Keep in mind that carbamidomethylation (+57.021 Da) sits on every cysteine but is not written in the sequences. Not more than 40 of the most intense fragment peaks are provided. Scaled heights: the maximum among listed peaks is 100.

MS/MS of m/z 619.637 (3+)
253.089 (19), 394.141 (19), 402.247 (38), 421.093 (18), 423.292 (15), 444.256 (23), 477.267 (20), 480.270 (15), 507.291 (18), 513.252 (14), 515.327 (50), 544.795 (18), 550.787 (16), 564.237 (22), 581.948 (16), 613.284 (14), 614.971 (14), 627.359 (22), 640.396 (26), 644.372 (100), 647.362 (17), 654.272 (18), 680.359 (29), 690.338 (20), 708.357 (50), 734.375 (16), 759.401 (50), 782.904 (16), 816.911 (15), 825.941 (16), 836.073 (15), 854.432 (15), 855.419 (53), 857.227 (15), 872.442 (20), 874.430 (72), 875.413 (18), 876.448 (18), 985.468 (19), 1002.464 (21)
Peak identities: 402.247 y3+ +NIR; 515.327 y4+ +L; 644.372 y5+ +E; 759.401 y6+ +D; 874.430 y7+ +D; 708.357 b6+; 855.419 b7+ +F; 985.468 y8-NH3+; 690.338 b6-H2O+; 680.359 a6+
Suggested sequence: KYITSDFQDDELNIR, 0.99
Mods: none | Molecular formula: C81H125N21O29 | Intensity explained: 47% | Source protein: Chloride channel accessory 3A2 (Clca3a2, Q9EQR4) | Residues: 539-553 | Species: Mus musculus | Observed mass: 1855.889 Da | Residues the ladder does not order: K1-D6, N13-R15

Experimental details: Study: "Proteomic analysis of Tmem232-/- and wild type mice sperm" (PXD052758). Sample species: Mus musculus. The sample: material: sperm from caudal epididymis; time: 8 weeks old; multiplexed genotypes: Tmem232 knockout and wild type. Enzyme: trypsin. Tandem mass spectra were obtained on timsTOF Pro. These are deconvoluted peaks, so an ion of higher charge, the precursor included, can appear at its 1+ m/z.